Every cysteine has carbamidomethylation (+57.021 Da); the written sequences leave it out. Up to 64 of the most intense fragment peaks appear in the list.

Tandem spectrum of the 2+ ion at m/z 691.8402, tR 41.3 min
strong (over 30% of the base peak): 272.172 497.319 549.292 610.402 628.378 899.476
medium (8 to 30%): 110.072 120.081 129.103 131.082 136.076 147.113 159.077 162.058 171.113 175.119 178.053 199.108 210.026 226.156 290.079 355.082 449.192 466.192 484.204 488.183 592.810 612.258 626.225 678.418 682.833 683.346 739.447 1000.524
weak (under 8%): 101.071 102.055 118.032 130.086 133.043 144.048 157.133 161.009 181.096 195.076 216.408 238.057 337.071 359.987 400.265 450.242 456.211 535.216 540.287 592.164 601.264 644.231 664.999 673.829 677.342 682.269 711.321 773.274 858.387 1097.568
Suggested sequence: [Gln->pyro-Glu]-QSSPTCELPKPR
Conf.: 99%
Modifications: cyclisation to pyroglutamate on the N-terminus
Formula: C58H95N17O20S
Bonds covered: 10 of 11
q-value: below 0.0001
Precursor neutral mass: 1381.666 Da
Residues the ladder does not order: Q1-S2
Marked peaks: y1 = 175.119, y2 = 272.172, y3 = 400.265, y4 = 497.319, y5 = 610.402, y6 = 739.447, y7 = 899.476, y7++ = 450.242, y8 = 1000.524, y9 = 1097.568, y9++ = 549.292, y10++ = 592.810, b5 = 484.204, b6 = 644.231, b7 = 773.274, y9-H2O++ = 540.287, b5-H2O = 466.192, b6-H2O = 626.225, a5 = 456.211, p-H2O++ = 682.833, PT-CO internal = 171.113, PT-H2O internal = 181.096, PT internal = 199.108, PK internal = 226.156, CE internal = 290.079, PTCE internal = 488.183, PTCEL internal = 601.264, imm(Q) = 101.071, imm(E) = 102.055, imm(C(cam)) = 133.043

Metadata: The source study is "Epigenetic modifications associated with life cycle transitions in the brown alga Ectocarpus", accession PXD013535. The sample was prepared from Ectocarpus siliculosus. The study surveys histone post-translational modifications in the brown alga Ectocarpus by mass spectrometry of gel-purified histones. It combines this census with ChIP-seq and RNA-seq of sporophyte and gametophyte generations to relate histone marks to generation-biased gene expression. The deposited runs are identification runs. Peptides were generated by digestion with trypsin. MS/MS on Q Exactive HF-X, fragmentation by HCD.